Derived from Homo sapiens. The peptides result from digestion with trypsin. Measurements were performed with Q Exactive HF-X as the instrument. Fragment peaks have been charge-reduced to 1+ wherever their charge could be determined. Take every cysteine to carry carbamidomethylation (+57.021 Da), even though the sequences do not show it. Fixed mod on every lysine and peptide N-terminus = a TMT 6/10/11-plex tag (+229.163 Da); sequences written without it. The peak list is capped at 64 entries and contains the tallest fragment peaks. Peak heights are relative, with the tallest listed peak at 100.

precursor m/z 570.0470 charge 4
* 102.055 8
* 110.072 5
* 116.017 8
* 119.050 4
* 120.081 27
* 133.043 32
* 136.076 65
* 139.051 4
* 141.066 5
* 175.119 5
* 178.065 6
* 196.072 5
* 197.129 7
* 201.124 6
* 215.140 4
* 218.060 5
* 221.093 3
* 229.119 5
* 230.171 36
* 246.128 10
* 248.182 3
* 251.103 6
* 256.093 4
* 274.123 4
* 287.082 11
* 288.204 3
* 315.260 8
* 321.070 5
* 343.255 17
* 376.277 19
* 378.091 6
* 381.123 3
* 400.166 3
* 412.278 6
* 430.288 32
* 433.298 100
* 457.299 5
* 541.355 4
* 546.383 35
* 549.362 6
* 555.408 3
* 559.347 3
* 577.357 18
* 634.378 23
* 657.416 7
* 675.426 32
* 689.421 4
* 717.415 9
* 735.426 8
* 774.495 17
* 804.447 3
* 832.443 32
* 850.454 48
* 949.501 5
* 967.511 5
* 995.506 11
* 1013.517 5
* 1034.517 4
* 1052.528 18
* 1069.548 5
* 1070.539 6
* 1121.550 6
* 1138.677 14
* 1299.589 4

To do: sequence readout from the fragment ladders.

Neutral mass 2276.159 Da (precursor m/z 570.0470, 4+).

y ladder (C-terminus first), start = water + proton (19.018):
y1 376.277: +357.259 = K(+229.16)
y2 433.298: +57.021 = G
y3 546.383: +113.085 = L/I
y4 675.426: +129.043 = E
y5 774.495: +99.069 = V
MH+ minus the last y ion: 1502.67 = unidentified residues

The b series goes from the N-terminus, and its starting value is a proton (1.007):
b1 343.255: +342.248 = L/I with the terminal +229.16
b2 430.288: +87.033 = S
b3 577.357: +147.069 = F
b4 634.378: +57.021 = G
b5 735.426: +101.048 = T
b6 850.454: +115.028 = D
b7 1013.517: +163.063 = Y
b8 1070.539: +57.022 = G

b 1070.539 plus y 774.495 differs from the neutral mass plus two protons by 433.14 = unidentified residues

From these steps alone: LSFGTDYG[gap 433.14]VELGK. Read L as L or I.

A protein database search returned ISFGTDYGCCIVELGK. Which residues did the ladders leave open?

433.14 = C[+57.0215]C[+57.0215]I (calculated 433.145)
Total: 2276.159 Da calculated, 2276.159 Da from the precursor.

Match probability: 99%
Identified fragments: 102.055 is imm(E), 120.081 is imm(F), 133.043 is imm(C(cam)), 136.076 is imm(Y), 201.124 is VE-CO internal, 218.060 is GC internal, 221.093 is YG internal, 229.119 is VE internal, 230.171 is cleaved tag, 246.128 is CI-CO internal, 274.123 is CI internal, 315.260 is a1, 321.070 is CC internal, 343.255 is b1, 376.277 is y1, 378.091 is GCC internal, 381.123 is YGC internal, 412.278 is b2-H2O, 430.288 is b2, 433.298 is y2, 546.383 is y3, 549.362 is a3, 559.347 is b3-H2O, 577.357 is b3, 634.378 is b4, 657.416 is y4-H2O, 675.426 is y4, 717.415 is b5-H2O, 735.426 is b5, 774.495 is y5, 832.443 is b6-H2O, 850.454 is b6, 995.506 is b7-H2O, 1013.517 is b7, 1052.528 is b8-H2O, 1070.539 is b8